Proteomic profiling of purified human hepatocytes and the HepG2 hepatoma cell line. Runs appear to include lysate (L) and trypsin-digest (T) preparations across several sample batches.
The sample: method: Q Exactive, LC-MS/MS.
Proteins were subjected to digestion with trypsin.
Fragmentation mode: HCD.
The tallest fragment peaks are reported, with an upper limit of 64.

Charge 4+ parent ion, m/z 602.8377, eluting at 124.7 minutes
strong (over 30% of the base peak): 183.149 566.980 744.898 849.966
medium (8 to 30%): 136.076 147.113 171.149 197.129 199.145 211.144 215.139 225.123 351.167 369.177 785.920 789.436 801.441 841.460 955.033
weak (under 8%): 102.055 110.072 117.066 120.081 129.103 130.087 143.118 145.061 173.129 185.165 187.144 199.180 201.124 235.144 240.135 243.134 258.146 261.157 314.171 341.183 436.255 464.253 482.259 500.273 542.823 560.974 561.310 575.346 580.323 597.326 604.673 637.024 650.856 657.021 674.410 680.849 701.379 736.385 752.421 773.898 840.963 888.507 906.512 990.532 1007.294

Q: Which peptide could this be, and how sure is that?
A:
* ELGSLPLPLSTSEQRQQRLQK (confident, 99%)

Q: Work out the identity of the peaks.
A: y1 = 147.113; y8^2+ = 542.823; y10^2+ = 650.856; y11^2+ = 701.379; y12^2+ = 744.898; y13^2+ = 801.441; y14^2+ = 849.966; y14^3+ = 566.980; y15^2+ = 906.512; y15^3+ = 604.673; y16^2+ = 955.033; y16^3+ = 637.024; b2 = 243.134; b5 = 500.273; b6 = 597.326; y1-H2O = 129.103; y1-NH3 = 130.087; y2-NH3 = 258.146; y12-NH3^2+ = 736.385; y14-H2O^2+ = 840.963; y14-NH3^2+ = 841.460; b2-H2O = 225.123; b4-H2O = 369.177; b5-H2O = 482.259; a1 = 102.055; a2 = 215.139; internal-GS-CO = 117.066; internal-GS = 145.061; internal-SL-CO = 173.129; internal-LP-CO = 183.149; internal-SL = 201.124; internal-LP = 211.144

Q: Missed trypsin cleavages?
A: Yes: after R15 and R18 (2 in all).

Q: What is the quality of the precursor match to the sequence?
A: The error is +1.4 ppm, given a calculated m/z of 602.8369.

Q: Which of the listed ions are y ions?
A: y1, y8, y10, y11, y12, y13, y14, y15 and y16.

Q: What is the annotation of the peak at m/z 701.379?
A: m/z 701.379 = y11^2+; the last 11 residues (TSEQRQQRLQK), charge 2+.